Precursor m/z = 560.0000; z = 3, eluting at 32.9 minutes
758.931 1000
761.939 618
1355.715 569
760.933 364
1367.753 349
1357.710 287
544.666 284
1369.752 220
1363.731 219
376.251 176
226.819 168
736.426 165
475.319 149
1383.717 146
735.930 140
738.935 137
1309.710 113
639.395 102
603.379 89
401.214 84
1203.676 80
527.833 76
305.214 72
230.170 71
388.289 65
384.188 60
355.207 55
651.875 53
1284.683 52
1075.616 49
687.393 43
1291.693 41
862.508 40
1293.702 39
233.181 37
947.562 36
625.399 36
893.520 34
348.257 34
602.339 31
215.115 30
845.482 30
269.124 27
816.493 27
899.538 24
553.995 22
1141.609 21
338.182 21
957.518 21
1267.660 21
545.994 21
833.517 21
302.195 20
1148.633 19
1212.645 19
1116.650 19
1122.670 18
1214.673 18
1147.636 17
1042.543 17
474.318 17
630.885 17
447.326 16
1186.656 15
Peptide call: [+304.2071]-AVQQNK[+304.2071]PT[+27.9949]R, 0.85; or something unlisted, 0.15
Chemical formula: C60[13C]14H126N18[15N]4O21; Monoisotopic mass: 1676.9819 Da; Explained intensity: 17%; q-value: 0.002; Order not fixed by the main ion series: P7-R9
Matched peaks:
305.214,cleaved tag
348.257,a1
376.251,b1
384.188,y3-NH3
401.214,y3
447.326,a2
475.319,b2
553.995,prec-H2O^3
602.339,y7^2
603.379,b3
630.885,b6-NH3^2
639.395,b6^2
651.875,y8^2
816.493,y4-NH3
833.517,y4
845.482,b5
947.562,y5
1075.616,y6
1186.656,y7-NH3
1203.676,y7

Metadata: Cleaved with trypsin. Recorded on Orbitrap Fusion Lumos.